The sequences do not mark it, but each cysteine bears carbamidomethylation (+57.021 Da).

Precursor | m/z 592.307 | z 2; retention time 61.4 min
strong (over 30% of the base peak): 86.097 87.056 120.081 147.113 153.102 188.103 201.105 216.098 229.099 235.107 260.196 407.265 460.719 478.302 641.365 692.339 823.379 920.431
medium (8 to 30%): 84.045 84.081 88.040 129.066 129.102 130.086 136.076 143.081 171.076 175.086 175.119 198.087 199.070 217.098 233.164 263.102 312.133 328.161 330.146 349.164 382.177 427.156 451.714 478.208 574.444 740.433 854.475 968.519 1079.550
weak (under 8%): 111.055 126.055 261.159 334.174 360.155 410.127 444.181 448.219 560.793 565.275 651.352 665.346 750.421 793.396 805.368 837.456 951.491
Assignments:
* 84.081 = immonium K-NH3
* 86.097 = immonium L/I
* 87.056 = a_1
* 120.081 = immonium F
* 129.102 = y_1-H2O
* 130.086 = y_1-NH3
* 136.076 = immonium Y
* 147.113 = y_1
* 188.103 = a_2
* 198.087 = b_2-H2O
* 199.070 = b_2-NH3
* 216.098 = b_2
* 260.196 = y_2
* 312.133 = b_3-H2O
* 328.161 = NNV internal
* 334.174 = VYA internal
* 382.177 = YAF internal
* 407.265 = y_3
* 427.156 = b_4-NH3
* 444.181 = b_4
* 448.219 = NVYA internal
* 478.302 = y_4
* 641.365 = y_5
* 740.433 = y_6
* 837.456 = y_7-NH3
* 854.475 = y_7
* 951.491 = y_8-NH3
* 968.519 = y_8
Peptide call: NTNNVYAFLK
Confidence in the match: 99%
Mods: none | Theoretical neutral mass: 1182.6033 Da | Backbone bonds with an ion: 8 of 9 | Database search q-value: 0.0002 | From protein: Peptidyl-dipeptidase Dcp (dcp, D8DSV3) | Species: Segatella baroniae | Precursor neutral mass: 1182.599 Da | Stretches of unproven order: N1-T2

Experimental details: The sample material stems from Segatella baroniae B14. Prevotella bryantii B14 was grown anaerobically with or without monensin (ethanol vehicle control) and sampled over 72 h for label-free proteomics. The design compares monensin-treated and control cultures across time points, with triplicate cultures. Recorded for this sample: strain: B14; material: cells; medium: M2-B. Protease used: trypsin. MS/MS on Q Exactive HF, fragmentation by HCD.